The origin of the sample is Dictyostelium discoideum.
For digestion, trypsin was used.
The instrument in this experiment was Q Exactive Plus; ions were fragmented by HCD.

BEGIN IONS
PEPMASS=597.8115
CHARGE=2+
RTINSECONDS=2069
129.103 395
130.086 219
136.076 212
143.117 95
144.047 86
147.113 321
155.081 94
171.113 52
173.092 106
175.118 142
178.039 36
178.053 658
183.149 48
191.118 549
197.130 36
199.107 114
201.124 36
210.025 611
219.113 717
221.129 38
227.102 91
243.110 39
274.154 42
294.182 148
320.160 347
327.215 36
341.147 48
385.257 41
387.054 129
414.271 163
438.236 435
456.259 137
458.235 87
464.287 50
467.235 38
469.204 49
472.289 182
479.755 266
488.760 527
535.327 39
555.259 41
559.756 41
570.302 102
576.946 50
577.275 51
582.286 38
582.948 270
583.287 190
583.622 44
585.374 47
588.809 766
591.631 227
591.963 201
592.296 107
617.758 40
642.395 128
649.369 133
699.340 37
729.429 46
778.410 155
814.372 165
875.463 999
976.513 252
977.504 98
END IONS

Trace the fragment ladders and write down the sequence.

The uncharged mass of the precursor at m/z 597.8115 (2+) is 1193.608 Da.

y ions read from the C-terminal end; the starting point is water plus a proton (19.018):
y1 147.113: +128.095 = K
y2 294.182: +147.069 = F
y4 464.287: +170.105 = a gap that may be A + V, or G + L/I (this step gives no order)
y5 535.327: +71.040 = A
y6 649.369: +114.042 = N
y7 778.410: +129.041 = E
y8 875.463: +97.053 = P
y9 976.513: +101.050 = T
Intact peptide (MH+) less the final y ion: 218.10 = a gap that may be A + F (this step gives no order)

For the b series, read from the N-terminus and start from a proton (1.007):
b2 219.113: +218.106 = a gap that may be A + F (this step gives no order)
b3 320.160: +101.047 = T

These steps get as far as <gap 218.106>TPENA<gap 170.105>FK, leaving the gaps open.

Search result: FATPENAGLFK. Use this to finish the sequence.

FA weighs 218.106, for the gap of 218.106.
GL weighs 170.106, for the gap of 170.105.
Peptide mass: 1193.608 Da (calculated).

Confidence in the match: very strong, 99%
Ions assigned: 129.10 (y1-H2O) | 130.09 (y1-NH3) | 143.12 (internal-GL-CO) | 147.11 (y1) | 155.08 (internal-AT-H2O) | 171.11 (internal-GL) | 173.09 (internal-AT) | 191.12 (a2) | 199.11 (internal-TP) | 219.11 (b2) | 227.10 (internal-PE) | 243.11 (internal-NAG) | 294.18 (y2) | 320.16 (b3) | 341.15 (internal-PEN) | 438.24 (y8++) | 464.29 (y4) | 469.20 (internal-PENAG) | 479.76 (y9-H2O++) | 488.76 (y9++) | 535.33 (y5) | 582.29 (internal-PENAGL) | 588.81 (prec-H2O++) | 649.37 (y6) | 778.41 (y7) | 875.46 (y8) | 976.51 (y9)